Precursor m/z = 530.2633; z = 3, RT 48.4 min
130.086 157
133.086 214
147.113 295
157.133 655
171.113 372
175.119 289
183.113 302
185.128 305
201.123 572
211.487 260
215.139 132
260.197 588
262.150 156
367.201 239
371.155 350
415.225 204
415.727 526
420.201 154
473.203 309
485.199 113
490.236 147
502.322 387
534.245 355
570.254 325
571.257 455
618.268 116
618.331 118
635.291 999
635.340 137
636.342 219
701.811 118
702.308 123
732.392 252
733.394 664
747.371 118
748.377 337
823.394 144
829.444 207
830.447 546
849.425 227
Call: IGAPSADQTLTNMNR
Probability: 0.99
Competing matches: n/a
Mods: none; Monoisotopic mass: 1587.7675 Da; Explained intensity: 27%; Cleavages seen: 7 of 14; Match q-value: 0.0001
Labelled peaks: 171.113: b2; 175.119: y1; 371.155: PSAD internal; 420.201: y3; 534.245: y4; 618.268: y5-NH3; 635.291: y5; 748.377: y6; 823.394: b9-H2O; 849.425: y7

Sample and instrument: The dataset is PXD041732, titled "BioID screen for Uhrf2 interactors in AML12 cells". This sample is of Mus musculus origin. The study asks which proteins interact with the ubiquitin ligase Uhrf2 in hepatocytes, since Uhrf2 regulates liver regeneration. AML12 cells with doxycycline-inducible Uhrf2-BioID were biotin-labelled, some also treated with the proteasome inhibitor MG-132, and biotinylated proteins were pulled down with streptavidin for mass spectrometry. The sample: strain: AML12; material: hepatocyte cell line cells; genotype: doxycycline-inducible Uhrf2-BioID; treatment: doxycycline + MG-132; dose: doxycycline 10 ug/ml, MG-132 5 uM; medium: DMEM, 10% FBS, 1% penicillin/streptomycin, 50 uM biotin; extract: streptavidin pull-down of biotinylated proteins. Enzymatic digestion was performed using trypsin. Instrument for these spectra: Q Exactive HF.